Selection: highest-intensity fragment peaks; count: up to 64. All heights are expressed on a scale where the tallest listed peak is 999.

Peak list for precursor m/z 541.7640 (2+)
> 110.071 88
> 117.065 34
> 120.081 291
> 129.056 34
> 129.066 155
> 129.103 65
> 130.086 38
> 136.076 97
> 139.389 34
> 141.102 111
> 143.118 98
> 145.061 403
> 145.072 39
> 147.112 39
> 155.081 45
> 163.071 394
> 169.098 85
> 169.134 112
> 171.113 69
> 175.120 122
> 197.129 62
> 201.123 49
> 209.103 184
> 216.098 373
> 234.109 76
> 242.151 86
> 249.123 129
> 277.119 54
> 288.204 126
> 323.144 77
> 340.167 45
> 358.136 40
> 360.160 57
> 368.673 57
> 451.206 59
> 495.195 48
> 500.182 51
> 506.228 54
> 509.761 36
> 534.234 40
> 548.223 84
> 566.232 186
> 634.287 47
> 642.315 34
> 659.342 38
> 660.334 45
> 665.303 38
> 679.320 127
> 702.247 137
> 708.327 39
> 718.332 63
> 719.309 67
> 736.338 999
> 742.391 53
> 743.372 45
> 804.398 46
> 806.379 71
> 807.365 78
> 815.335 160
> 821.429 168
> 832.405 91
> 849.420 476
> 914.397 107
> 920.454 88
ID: AHNQDLGLAGS (0.99)
PTMs: none
Calculated monoisotopic mass: 1081.5152 Da
Mass error: -1.7 ppm
Share of listed intensity explained: 63%
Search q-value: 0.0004
Order not fixed by the main ion series: A1-H2, G10-S11
Peak annotations: 110.071 immonium H | 129.066 int(AG) | 143.118 int(LG-CO) | 145.061 y2-H2O+ | 163.071 y2+ | 171.113 int(LG) | 209.103 b2+ | 216.098 y3-H2O+ | 234.109 y3+ | 242.151 int(GLA) | 323.144 b3+ | 340.167 b6++ | 358.136 int(NQD) | 360.160 b7-NH3++ | 368.673 b7++ | 451.206 b4+ | 495.195 int(HNQD) | 548.223 b5-H2O+ | 566.232 b5+ | 679.320 b6+ | 718.332 b7-H2O+ | 719.309 b7-NH3+ | 736.338 b7+ | 821.429 a8+ | 832.405 b8-NH3+ | 849.420 b8+ | 920.454 b9+

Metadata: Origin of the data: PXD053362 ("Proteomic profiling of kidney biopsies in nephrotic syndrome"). The sample originates from Homo sapiens. The proteins underwent trypsin digestion. Measured on Orbitrap Exploris 480 (HCD).